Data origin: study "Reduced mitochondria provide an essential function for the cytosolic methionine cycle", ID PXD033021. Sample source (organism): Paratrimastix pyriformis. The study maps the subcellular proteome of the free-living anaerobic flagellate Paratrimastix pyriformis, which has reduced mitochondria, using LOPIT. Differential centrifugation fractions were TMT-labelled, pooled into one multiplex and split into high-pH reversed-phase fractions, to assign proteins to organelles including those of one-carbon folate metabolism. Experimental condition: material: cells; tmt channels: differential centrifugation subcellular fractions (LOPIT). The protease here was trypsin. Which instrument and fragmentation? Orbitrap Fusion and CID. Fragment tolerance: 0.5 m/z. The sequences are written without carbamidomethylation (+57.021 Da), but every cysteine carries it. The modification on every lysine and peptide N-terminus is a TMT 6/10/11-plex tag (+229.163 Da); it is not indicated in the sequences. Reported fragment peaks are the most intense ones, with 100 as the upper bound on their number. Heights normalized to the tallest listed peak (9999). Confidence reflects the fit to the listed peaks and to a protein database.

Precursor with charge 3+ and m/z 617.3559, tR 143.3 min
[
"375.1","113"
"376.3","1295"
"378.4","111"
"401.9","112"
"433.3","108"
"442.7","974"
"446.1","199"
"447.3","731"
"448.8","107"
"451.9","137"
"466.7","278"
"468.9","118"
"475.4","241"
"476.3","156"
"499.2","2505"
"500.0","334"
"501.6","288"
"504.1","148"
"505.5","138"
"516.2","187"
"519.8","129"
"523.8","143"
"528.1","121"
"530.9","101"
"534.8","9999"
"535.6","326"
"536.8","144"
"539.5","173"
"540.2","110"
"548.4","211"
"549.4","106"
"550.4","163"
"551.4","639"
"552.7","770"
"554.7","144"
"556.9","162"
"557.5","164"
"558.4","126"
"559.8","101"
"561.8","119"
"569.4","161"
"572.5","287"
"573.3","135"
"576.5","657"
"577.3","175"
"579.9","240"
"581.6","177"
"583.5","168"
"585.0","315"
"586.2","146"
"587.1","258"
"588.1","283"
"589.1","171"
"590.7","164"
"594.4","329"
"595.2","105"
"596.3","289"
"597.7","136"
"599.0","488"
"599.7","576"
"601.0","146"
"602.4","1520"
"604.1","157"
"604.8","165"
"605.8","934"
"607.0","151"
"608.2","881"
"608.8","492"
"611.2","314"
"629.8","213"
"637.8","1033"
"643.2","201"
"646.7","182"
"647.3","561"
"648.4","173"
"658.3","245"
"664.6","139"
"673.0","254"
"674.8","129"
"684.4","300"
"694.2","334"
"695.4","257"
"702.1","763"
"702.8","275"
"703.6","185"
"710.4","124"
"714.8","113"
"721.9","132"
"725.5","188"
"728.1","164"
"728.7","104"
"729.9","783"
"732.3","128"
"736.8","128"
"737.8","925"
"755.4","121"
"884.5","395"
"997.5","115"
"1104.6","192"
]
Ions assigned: {"y1": 376.3, "y2": 447.3, "y3": 576.5, "y4": 647.3, "b9(2+)": 602.4, "b10(2+)": 637.8, "b12(2+)": 737.8, "y4+i": 648.4}
Candidate: LVMIM[+15.9949]VDGVAEAK
Confidence in the match: 0.65
Next best: LVM[+15.9949]IMVDGVAEAK, 0.25
Protein: Coiled-coil domain-containing protein 47 (PAPYR_8039, A0ABQ8UEV3) | Observed mass: 1849.046 Da